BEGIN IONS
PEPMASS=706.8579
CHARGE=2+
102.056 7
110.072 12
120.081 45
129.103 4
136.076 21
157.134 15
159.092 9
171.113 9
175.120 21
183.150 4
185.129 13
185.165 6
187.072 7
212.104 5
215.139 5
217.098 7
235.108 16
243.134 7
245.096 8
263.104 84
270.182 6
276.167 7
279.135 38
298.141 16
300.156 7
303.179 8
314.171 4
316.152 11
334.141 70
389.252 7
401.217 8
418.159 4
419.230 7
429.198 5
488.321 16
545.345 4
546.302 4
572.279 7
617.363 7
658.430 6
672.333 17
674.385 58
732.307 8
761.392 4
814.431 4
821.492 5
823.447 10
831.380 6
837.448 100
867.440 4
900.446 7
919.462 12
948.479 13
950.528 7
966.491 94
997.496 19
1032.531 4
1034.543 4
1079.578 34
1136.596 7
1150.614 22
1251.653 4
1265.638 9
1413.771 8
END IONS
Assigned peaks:
* 837.448 = y7+
* 966.491 = y8+
* 263.104 = b2+
* 334.141 = b3+
* 674.385 = y6+
* 120.081 = F immonium
* 1079.578 = y9+
* 1150.614 = y10+
* 136.076 = Y immonium
* 175.120 = y1+
* 235.108 = a2+
* 488.321 = y4+
* 157.134 = internal AL-CO
* 948.479 = y8-H2O+
* 185.129 = internal AL
* 1265.638 = y11+
* 389.252 = y3+
* 276.167 = y2+
* 300.156 = internal DAL
* 243.134 = internal LE
* 187.072 = internal DA
* 102.056 = E immonium
* 419.230 = y7++
* 617.363 = y5+
* 429.198 = internal DALE
* 215.139 = internal IT
* 314.171 = internal ALE
Possible peptides: {"FDALEYGEVITR": 0.99}
Mods: none | Theoretical neutral mass: 1411.6983 Da | Mass error: +2.1 ppm | Bond coverage: 11 of 11 | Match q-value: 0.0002 | Protein: Uridylate kinase (pyrH, A0ABY3YXC5) | Residues: 195-206 | Species: Streptomyces rimosus | Order not shown by the fragments: none

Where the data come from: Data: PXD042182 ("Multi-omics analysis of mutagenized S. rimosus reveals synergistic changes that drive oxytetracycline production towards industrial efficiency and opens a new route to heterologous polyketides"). The biological source of the sample is Streptomyces rimosus subsp. rimosus. Experimental condition: material: cells. Proteolytic enzyme: trypsin. Acquisition instrument: Q Exactive HF. The software merged each recognised isotope cluster into one peak at charge 1.